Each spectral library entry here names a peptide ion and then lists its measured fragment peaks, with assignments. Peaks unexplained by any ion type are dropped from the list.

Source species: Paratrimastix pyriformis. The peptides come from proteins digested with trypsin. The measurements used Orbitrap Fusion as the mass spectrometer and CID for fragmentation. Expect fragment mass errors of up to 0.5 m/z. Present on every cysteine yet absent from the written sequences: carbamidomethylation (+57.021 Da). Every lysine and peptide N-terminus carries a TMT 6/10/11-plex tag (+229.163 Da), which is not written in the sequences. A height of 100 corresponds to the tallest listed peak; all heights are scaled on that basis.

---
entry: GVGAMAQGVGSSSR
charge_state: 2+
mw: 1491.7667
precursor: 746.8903
msms:
  - [1319.73, 4, "b13 M+1"]
  - [1318.67, 10, "b13"]
  - [1300.75, 4, "b13-H2O"]
  - [1231.72, 7, "b12"]
  - [1213.71, 4, "b12-H2O"]
  - [1206.73, 16, "y13"]
  - [1144.71, 10, "b11"]
  - [1108.62, 9, "y12 M+1"]
  - [1107.59, 72, "y12"]
  - [1089.57, 3, "y12-H2O"]
  - [1057.59, 17, "b10"]
  - [1050.51, 15, "y11"]
  - [1000.61, 44, "b9"]
  - [979.65, 35, "y10"]
  - [901.49, 37, "b8"]
  - [848.50, 38, "y9"]
  - [844.42, 41, "b7"]
  - [777.35, 15, "y8"]
  - [760.36, 6, "y8-NH3"]
  - [738.00, 100, "prec-H2O++"]
  - [716.50, 44, "b6"]
  - [688.38, 4, "a6"]
  - [649.37, 28, "y7"]
  - [645.35, 44, "b5"]
  - [632.32, 12, "y7-NH3"]
  - [617.36, 7, "a5"]
  - [592.25, 6, "y6"]
  - [514.32, 34, "b4"]
  - [493.32, 17, "y5"]
  - [486.36, 13, "a4"]
  - [476.22, 11, "y5-NH3"]
  - [443.33, 22, "b3"]
  - [386.32, 24, "b2"]
  - [358.40, 26, "a2"]
  - [349.22, 3, "y3"]
  - [332.15, 4, "y3-NH3"]
  - [287.24, 19, "b1"]
  - [259.26, 6, "a1"]
Probability correct: 99%

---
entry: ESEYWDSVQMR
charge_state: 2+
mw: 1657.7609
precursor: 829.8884
msms:
  - [1484.76, 8, "b10"]
  - [1353.73, 9, "b9"]
  - [1300.65, 17, "y10"]
  - [1225.71, 10, "b8"]
  - [1213.66, 8, "y9"]
  - [1207.66, 6, "b8-H2O"]
  - [1197.73, 2, "a8"]
  - [1126.66, 11, "b7"]
  - [1108.61, 6, "b7-H2O"]
  - [1084.63, 18, "y8"]
  - [1039.57, 98, "b6"]
  - [1021.54, 3, "b6-H2O"]
  - [924.42, 8, "b5"]
  - [921.52, 8, "y7"]
  - [821.02, 24, "prec-H2O++"]
  - [738.43, 19, "b4"]
  - [735.47, 9, "y6"]
  - [621.21, 9, "y5 M+1"]
  - [620.28, 100, "y5"]
  - [603.42, 2, "y5-NH3"]
  - [575.22, 20, "b3"]
  - [547.40, 5, "a3"]
  - [533.38, 2, "y4"]
  - [446.27, 5, "b2"]
  - [434.26, 2, "y3"]
  - [417.23, 2, "y3-NH3"]
  - [359.34, 9, "b1"]
  - [331.26, 3, "a1"]
Probability correct: 99%

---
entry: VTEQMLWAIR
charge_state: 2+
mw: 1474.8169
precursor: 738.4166
msms:
  - [1301.87, 20, "b9"]
  - [1188.80, 40, "b8"]
  - [1147.79, 100, "y9"]
  - [1118.66, 4, "b7 M+1"]
  - [1117.70, 22, "b7"]
  - [1089.68, 4, "a7"]
  - [1046.70, 19, "y8"]
  - [931.56, 67, "b6"]
  - [917.59, 47, "y7"]
  - [903.51, 4, "a6"]
  - [900.46, 5, "y7-NH3"]
  - [819.51, 4, "b5 M+1"]
  - [818.40, 35, "b5"]
  - [790.41, 6, "y6 M+1"]
  - [789.38, 12, "y6"]
  - [729.48, 50, "prec-H2O++"]
  - [688.37, 3, "b4 M+1"]
  - [687.39, 23, "b4"]
  - [658.32, 9, "y5"]
  - [641.34, 5, "y5-NH3"]
  - [560.33, 3, "b3 M+1"]
  - [559.30, 47, "b3"]
  - [545.28, 15, "y4"]
  - [531.36, 7, "a3"]
  - [528.30, 8, "y4-NH3"]
  - [430.33, 10, "b2"]
  - [359.28, 6, "y3"]
  - [342.33, 4, "y3-NH3"]
  - [329.31, 26, "b1"]
  - [301.32, 17, "a1"]
  - [271.23, 3, "y2-NH3"]
Probability correct: 99%